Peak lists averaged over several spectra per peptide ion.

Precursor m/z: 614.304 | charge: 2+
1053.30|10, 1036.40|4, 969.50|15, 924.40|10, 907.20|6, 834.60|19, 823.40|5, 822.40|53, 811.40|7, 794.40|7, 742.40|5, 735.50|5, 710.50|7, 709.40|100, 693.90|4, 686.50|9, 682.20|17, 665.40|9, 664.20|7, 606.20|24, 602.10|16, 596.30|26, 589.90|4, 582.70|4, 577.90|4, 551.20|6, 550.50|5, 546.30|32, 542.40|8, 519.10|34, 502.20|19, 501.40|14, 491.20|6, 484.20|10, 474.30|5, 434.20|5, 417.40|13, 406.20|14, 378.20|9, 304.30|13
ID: GSNFLYEIER (0.99)
PTMs: none
Calculated monoisotopic mass: 1226.5932 Da
Share of listed intensity explained: 67%
From protein: Leucine aminopeptidase 2 (lap2, O94544)
Stretches of unproven order: G1-S2, E9-R10
Marked peaks:
1053.30|10 [?], 1036.40|4 [b9-NH3], 969.50|15 [y7], 924.40|10 [b8], 907.20|6 [?], 834.60|19 [?], 823.40|5 [y6 isotope], 822.40|53 [y6], 811.40|7 [b7], 794.40|7 [b7-NH3], 742.40|5 [?], 735.50|5 [?], 710.50|7 [y5 isotope], 709.40|100 [y5], 693.90|4 [?], 686.50|9 [?], 682.20|17 [b6], 665.40|9 [?], 664.20|7 [b6-H2O], 606.20|24 [?], 602.10|16 [?], 596.30|26 [?], 589.90|4 [?], 582.70|4 [?], 577.90|4 [?], 551.20|6 [?], 550.50|5 [?], 546.30|32 [y4], 542.40|8 [y8²⁺], 519.10|34 [b5], 502.20|19 [b5-NH3], 501.40|14 [?], 491.20|6 [a5], 484.20|10 [?], 474.30|5 [?], 434.20|5 [?], 417.40|13 [y3], 406.20|14 [b4], 378.20|9 [a4], 304.30|13 [y2]

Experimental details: Species of origin: Schizosaccharomyces pombe. Fragmentation was done with CID. MS2 resolution: low (0.5 m/z tolerance).